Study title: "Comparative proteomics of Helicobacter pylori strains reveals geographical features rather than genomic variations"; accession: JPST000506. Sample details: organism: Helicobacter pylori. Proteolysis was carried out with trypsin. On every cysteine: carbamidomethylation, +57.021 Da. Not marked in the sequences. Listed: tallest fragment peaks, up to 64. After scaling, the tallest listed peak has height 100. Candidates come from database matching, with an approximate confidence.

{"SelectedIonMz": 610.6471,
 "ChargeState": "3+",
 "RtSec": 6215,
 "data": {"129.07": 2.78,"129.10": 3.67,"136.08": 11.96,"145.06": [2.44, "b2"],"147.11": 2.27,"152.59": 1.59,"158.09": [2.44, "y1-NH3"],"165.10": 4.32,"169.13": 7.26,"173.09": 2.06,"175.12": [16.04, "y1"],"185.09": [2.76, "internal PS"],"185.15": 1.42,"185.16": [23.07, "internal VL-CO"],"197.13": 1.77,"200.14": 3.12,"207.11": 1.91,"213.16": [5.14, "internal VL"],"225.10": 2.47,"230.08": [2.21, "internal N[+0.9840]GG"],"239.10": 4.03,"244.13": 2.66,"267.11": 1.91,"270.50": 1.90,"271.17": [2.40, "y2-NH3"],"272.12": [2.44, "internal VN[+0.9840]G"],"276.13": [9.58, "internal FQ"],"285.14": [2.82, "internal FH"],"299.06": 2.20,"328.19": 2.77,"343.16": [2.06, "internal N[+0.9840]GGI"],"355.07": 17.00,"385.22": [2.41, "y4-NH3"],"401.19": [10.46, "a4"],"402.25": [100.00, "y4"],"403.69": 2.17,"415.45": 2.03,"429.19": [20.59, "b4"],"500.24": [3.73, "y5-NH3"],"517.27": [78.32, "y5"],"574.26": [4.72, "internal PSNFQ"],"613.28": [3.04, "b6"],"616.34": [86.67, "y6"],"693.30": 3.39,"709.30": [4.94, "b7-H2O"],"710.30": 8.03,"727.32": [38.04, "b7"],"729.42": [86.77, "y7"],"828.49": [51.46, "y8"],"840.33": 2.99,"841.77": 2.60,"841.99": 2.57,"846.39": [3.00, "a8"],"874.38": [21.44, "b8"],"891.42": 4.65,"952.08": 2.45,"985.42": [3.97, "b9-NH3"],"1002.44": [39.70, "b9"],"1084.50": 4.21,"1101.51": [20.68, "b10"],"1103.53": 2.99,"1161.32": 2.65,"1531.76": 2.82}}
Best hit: GSFHPSNFQVLVN[+0.9840]GGIR
P(correct): 0.99
Chemical formula: C82H124N24O24 | Monoisotopic mass: 1828.9220 Da | Matched intensity: 84% | Neutral mass: 1828.919 Da | Order not fixed by the main ion series: G1-S2, F3-H4, P5-S6, G14-I16